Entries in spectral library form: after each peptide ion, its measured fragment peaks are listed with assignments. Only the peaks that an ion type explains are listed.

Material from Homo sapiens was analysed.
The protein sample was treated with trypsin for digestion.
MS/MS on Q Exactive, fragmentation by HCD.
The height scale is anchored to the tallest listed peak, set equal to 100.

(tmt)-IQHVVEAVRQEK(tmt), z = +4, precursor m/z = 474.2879
171.149 / 4 int VV-CO
199.144 / 2 int VV
201.087 / 2 int EA
201.123 / 3 int VE-CO
229.118 / 8 int VE
230.170 / 31 cleaved tag
296.175 / 2 b3-NH3++
300.155 / 7 int VEA
304.689 / 25 b3++
315.259 / 12 a1
343.254 / 30 b1
354.224 / 7 b4++
376.276 / 12 y1
386.728 / 3 y4-NH3++
399.224 / 2 int VVEA
443.318 / 8 a2
444.777 / 3 y5++
468.278 / 2 b6++
471.313 / 100 b2
480.295 / 17 y6++
487.308 / 3 y2-H2O
505.318 / 8 y2
535.812 / 4 y7-H2O++
544.816 / 30 y7++
580.376 / 15 a3
585.838 / 2 y8-NH3++
591.345 / 2 b3-NH3
594.350 / 70 y8++
608.371 / 35 b3
616.350 / 5 y3-NH3
633.377 / 12 y3
643.884 / 20 y9++
772.450 / 7 y4-NH3
871.522 / 1 y5-NH3
942.559 / 2 y6-NH3
P(correct): 99%

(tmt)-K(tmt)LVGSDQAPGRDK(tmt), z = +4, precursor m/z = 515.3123
230.170 / 99 cleaved tag
294.217 / 10 b1++
350.759 / 34 b2++
376.276 / 54 y1
392.729 / 30 y5-NH3++
400.294 / 12 b3++
500.790 / 78 y7++
529.835 / 100 b6++
593.862 / 56 b7++
630.331 / 16 y10++
687.396 / 13 y4-NH3
736.404 / 12 y12++
784.450 / 18 y5-NH3
P(correct): 99%

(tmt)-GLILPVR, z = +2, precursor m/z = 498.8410
157.108 / 2 y1-H2O
158.092 / 14 y1-NH3
169.134 / 20 int PV-CO
175.119 / 84 y1
197.129 / 18 int PV
211.144 / 2 int LP
230.170 / 100 cleaved tag
257.160 / 8 y2-NH3
287.192 / 16 b1
310.213 / 2 int LPV
354.214 / 36 y3-NH3
371.242 / 15 y3
372.281 / 20 a2
400.276 / 52 b2
467.299 / 7 y4-NH3
484.323 / 7 y4
485.365 / 15 a3
513.361 / 84 b3
597.408 / 8 y5
598.449 / 5 a4
626.444 / 79 b4
710.492 / 5 y6
723.495 / 4 b5
794.567 / 2 a6
822.573 / 2 b6
P(correct): 99%